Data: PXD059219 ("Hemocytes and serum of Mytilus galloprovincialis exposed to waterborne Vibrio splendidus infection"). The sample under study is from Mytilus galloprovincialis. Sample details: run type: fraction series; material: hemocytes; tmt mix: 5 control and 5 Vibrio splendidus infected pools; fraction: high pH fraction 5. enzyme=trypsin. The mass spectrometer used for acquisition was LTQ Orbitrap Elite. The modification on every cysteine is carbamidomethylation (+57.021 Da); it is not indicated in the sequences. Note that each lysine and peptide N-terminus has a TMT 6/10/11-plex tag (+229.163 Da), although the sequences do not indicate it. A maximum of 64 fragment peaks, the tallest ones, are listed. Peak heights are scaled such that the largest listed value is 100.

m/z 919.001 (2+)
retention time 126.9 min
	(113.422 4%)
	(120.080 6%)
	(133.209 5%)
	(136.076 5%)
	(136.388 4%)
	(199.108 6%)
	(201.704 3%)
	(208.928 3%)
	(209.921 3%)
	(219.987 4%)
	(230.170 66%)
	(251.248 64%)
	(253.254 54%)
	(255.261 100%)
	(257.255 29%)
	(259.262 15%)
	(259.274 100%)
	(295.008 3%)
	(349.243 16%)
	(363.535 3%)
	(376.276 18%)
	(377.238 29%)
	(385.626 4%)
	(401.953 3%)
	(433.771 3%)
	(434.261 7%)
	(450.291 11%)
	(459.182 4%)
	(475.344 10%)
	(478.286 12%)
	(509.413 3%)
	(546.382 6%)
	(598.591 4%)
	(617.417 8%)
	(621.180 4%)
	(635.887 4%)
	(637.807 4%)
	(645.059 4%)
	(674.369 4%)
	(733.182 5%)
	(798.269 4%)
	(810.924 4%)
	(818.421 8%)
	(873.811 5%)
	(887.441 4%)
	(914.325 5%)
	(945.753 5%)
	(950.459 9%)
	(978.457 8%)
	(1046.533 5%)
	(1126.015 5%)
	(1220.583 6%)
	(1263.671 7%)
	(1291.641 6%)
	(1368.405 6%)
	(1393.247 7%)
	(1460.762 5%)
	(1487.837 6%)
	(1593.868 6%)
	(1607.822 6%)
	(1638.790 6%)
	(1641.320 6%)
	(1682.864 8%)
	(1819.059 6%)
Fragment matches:
- 376.276: y1
- 475.344: y2
- 546.382: y3
- 617.417: y4
- 1460.762: y11
- 377.238: b1
- 478.286: b2
- 818.421: b5
- 978.457: b6
- 1220.583: b8
- 349.243: a1
- 450.291: a2
- 950.459: a6
- 120.080: imm(F)
- 230.170: intact tag
Suggested sequence: FTPENCIEAAVK
Conf.: firm, 99%
Also possible: n/a
Modifications: only the fixed ones | Theoretical neutral mass: 1835.9857 Da | Explained intensity: 28% | Bond coverage: 8 of 11